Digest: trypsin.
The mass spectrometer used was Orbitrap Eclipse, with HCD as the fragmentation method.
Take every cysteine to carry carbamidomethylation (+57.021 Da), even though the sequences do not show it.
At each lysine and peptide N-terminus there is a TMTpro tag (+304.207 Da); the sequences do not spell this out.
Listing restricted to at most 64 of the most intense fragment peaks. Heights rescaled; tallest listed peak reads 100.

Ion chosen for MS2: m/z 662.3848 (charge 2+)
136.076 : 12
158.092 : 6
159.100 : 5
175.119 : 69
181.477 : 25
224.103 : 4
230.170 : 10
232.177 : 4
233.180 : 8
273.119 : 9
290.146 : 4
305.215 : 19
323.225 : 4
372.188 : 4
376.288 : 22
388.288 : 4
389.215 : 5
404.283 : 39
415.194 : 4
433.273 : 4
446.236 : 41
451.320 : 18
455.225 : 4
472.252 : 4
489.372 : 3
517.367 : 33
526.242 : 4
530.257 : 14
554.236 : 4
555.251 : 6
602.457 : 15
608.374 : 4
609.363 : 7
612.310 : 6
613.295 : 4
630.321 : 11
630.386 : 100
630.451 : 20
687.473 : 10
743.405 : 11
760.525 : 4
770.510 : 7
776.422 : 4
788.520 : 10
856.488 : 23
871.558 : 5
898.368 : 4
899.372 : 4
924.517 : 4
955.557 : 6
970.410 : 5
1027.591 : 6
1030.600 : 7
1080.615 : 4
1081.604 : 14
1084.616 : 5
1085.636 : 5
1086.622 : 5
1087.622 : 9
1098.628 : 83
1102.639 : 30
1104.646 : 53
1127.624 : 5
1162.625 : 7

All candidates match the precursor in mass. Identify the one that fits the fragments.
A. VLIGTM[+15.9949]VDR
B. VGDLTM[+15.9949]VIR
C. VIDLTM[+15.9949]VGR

A: VLIGTM[+15.9949]VDR.

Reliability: 99%
Labelled peaks: 175.119 y1, 290.146 y2, 389.215 y3, 404.283 b1, 517.367 b2, 630.451 b3, 687.473 b4, 788.520 b5, 158.092 y1-NH3, 273.119 y2-NH3, 372.188 y3-NH3, 472.252 y4-CH4SO, 630.321 y6-CH4SO, 743.405 y7-CH4SO, 856.488 y8-CH4SO, 770.510 b5-H2O, 871.558 b6-CH4SO, 376.288 a1, 489.372 a2, 602.457 a3, 760.525 a5, 630.386 p-CH4SO(2+), 305.215 whole tag